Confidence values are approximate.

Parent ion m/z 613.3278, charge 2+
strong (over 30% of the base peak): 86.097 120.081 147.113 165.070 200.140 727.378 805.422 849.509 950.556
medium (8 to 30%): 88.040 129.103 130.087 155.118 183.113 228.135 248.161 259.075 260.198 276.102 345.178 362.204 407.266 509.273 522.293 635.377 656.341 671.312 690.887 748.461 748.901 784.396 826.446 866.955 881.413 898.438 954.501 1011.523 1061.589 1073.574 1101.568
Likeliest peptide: M[Oxidation]QTTLLDFIK
P(correct): 0.99
Molecular formula: C55H92N12O17S; Share of listed intensity explained: 42%; Precursor neutral mass: 1224.641 Da
Peaks accounted for: imm. L/I at 86.097 | imm. D at 88.040 | imm. F at 120.081 | y1-H2O at 129.103 | y1-NH3 at 130.087 | y1 at 147.113 | b2-NH3 at 259.075 | y2 at 260.198 | b2 at 276.102 | y3 at 407.266 | y4 at 522.293 | y5 at 635.377 | y6 at 748.461 | y7 at 849.509 | y8 at 950.556 | y9-NH3 at 1061.589

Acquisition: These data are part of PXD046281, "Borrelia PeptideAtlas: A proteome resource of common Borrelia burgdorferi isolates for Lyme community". Sample organism: Borreliella burgdorferi. Experimental condition: run type: fraction series; strain: B31-5A4; extract: total proteome, high pH reversed-phase fractionation; fraction: fraction 10.